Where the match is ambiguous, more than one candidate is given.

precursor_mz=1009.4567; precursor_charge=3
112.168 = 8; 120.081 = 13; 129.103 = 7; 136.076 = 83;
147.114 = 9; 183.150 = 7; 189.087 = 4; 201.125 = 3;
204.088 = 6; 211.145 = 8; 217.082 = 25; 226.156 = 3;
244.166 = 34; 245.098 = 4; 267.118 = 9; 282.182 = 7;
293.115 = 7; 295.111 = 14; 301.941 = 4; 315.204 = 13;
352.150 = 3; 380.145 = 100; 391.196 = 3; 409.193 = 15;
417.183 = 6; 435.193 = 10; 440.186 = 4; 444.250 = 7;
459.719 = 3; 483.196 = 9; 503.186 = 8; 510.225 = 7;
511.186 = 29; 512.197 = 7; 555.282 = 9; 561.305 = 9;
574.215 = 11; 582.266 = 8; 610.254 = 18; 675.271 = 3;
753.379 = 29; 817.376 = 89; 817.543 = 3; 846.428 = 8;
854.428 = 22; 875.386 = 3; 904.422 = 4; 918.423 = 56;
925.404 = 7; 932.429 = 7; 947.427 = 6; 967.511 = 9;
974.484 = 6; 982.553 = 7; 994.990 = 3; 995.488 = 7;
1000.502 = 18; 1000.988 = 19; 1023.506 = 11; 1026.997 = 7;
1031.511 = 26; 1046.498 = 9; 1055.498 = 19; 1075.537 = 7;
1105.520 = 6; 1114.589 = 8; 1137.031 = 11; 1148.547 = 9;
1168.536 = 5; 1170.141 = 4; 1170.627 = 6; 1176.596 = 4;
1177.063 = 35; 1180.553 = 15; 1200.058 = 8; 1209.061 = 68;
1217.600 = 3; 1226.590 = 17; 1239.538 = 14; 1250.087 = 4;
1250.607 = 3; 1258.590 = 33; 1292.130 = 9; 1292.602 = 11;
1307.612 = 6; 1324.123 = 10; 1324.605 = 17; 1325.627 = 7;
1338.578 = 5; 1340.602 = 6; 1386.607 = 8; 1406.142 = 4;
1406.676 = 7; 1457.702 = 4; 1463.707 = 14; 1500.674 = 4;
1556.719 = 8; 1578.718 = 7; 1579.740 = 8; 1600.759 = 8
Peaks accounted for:
380.145,b(3)
817.376,y(7)
136.076,immonium Y
1209.061,y(21)++
918.423,y(8)
1177.063,y(21)-CH4SO++
244.166,y(2)
1258.590,y(22)++
753.379,y(7)-CH4SO
511.186,b(4)
1031.511,y(9)
217.082,b(2)
854.428,y(8)-CH4SO
1055.498,y(18)++
610.254,b(5)
1226.590,y(22)-CH4SO++
1180.553,y(20)++
409.193,y(7)++
295.111,internal YM
315.204,y(3)
120.081,immonium F
574.215,internal PM(ox)EEA
1137.031,y(19)++
1324.123,y(23)++
147.114,y(1)
267.118,internal YM-CO
967.511,y(9)-CH4SO
1046.498,y(18)-H2O++
483.196,a(4)
1148.547,y(20)-CH4SO++
555.282,y(5)-H2O
582.266,a(5)
1200.058,y(21)-H2O++
1114.589,y(10)-CH4SO
503.186,internal PM(ox)EE
1026.997,y(17)++
129.103,y(1)-H2O
444.250,y(4)
293.115,internal EY
995.488,y(17)-CH4SO++ isotope
1307.612,y(11)
189.087,a(2)
1250.087,y(22)-NH3++
440.186,internal YEF
245.098,internal PM(ox)
459.719,y(8)++
352.150,a(3)
994.990,y(17)-CH4SO++
226.156,y(2)-H2O
Likeliest peptide: TDYMVGSYGPRAEEYEFLTPM(ox)EEAPK
Est. probability: 99%
Other contenders: none
Chemical formula: C134H196N30O46S2 | Precursor mass error: +4.0 ppm | Intensity explained: 72% | Backbone bonds with an ion: 16 of 25 | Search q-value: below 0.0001 | Protein match: Rho GDP-dissociation inhibitor 1 (Arhgdia, Q99PT1) | Residues: 142-167 | Protein's organism: Mus musculus | Order not fixed by the main ion series: T1-D2, P10-Y15, E16-F17, P20-E22

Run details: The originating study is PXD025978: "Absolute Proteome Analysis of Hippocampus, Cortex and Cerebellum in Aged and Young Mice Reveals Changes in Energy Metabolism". Sample origin: Mus musculus. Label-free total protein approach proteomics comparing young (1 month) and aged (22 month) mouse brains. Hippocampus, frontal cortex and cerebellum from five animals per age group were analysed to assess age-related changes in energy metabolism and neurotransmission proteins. Sample details: strain: C57BL/10J; extract: SDS lysate, MED FASP LysC and trypsin digest. Proteolytic enzyme: trypsin. Instrument: Q Exactive HF; fragmentation: HCD.